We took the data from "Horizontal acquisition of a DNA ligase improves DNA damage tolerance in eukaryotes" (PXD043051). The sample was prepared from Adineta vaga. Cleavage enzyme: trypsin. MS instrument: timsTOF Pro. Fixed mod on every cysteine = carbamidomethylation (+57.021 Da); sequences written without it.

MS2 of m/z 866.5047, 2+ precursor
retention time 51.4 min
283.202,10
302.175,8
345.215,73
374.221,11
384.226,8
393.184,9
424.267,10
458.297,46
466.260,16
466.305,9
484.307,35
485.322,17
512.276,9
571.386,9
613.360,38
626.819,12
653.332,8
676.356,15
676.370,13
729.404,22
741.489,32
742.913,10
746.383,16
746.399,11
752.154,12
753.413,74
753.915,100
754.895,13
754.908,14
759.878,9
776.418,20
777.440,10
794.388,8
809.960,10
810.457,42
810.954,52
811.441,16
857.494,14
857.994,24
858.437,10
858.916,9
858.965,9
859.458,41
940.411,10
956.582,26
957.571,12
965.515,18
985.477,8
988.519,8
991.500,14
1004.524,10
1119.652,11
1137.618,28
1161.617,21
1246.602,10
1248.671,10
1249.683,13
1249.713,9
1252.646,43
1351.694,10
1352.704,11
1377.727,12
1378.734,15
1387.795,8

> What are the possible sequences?
LLKEEYSQGLILPTK (secure, 99%)

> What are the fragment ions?
  345.215 y_3
  458.297 y_4
  466.305 b_4-18
  484.307 b_4
  571.386 y_5
  613.360 b_5
  741.489 y_7
  742.913 b_13(2+)
  753.413 y_13(2+)
  753.915 y_13(2+) isotope
  776.418 b_6
  809.960 y_14(2+)
  857.494 precursor-18(2+)
  857.994 precursor-17(2+)
  956.582 y_9
  991.500 b_8
  1119.652 y_10
  1161.617 b_10
  1248.671 y_11
  1249.683 y_11 isotope
  1377.727 y_12
  1378.734 y_12 isotope
  1387.795 b_12